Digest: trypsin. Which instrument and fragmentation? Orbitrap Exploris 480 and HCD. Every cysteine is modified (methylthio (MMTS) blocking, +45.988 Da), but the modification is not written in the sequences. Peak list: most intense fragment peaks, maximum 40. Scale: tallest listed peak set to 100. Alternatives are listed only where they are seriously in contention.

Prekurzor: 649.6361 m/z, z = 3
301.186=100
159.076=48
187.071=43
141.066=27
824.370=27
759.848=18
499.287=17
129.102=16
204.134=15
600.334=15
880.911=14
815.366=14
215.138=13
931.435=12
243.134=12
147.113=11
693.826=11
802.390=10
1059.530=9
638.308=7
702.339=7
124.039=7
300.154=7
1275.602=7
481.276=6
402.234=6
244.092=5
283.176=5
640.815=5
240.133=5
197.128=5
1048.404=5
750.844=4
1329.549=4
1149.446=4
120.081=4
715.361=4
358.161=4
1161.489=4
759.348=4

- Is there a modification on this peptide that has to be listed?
  Negative.

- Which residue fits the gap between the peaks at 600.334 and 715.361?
  The distance between the peaks is 115.027, which fits the residue mass of aspartate (D), 115.027.

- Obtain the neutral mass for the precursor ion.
  Multiplying (m/z − 1.00728) by 3 gives a neutral mass of 1945.886 Da.

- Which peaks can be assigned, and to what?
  {"147.113": "y1 +K", "204.134": "y2 +G", "301.186": "y3 +P", "402.234": "y4 +T", "499.287": "y5 +P", "600.334": "y6 +T", "715.361": "y7 +D", "802.390": "y8 +S", "931.435": "y9 +E", "1059.530": "y10 +K", "1275.602": "y12 +SE", "638.308": "y12++", "702.339": "y13++ +Q", "759.848": "y14++ +D", "824.370": "y15++ +E", "880.911": "y16++ +I", "187.071": "b2 +GE", "300.154": "b3 +I", "129.102": "y1-H2O", "283.176": "y3-H2O", "481.276": "y5-H2O", "693.826": "y13-NH3++", "750.844": "y14-H2O++", "815.366": "y15-H2O++", "1329.549": "b12-H2O", "159.076": "a2", "215.138": "internal-EI-CO", "243.134": "internal-EI", "244.092": "internal-DQ", "358.161": "internal-IED"}

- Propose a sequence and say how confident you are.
  GEIEDQSEKESDTPTPGK
Estimated confidence: probable, 90%

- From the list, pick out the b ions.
  b2 and b3.

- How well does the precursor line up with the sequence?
  theoretical_mz=649.6324; error=+5.8 ppm.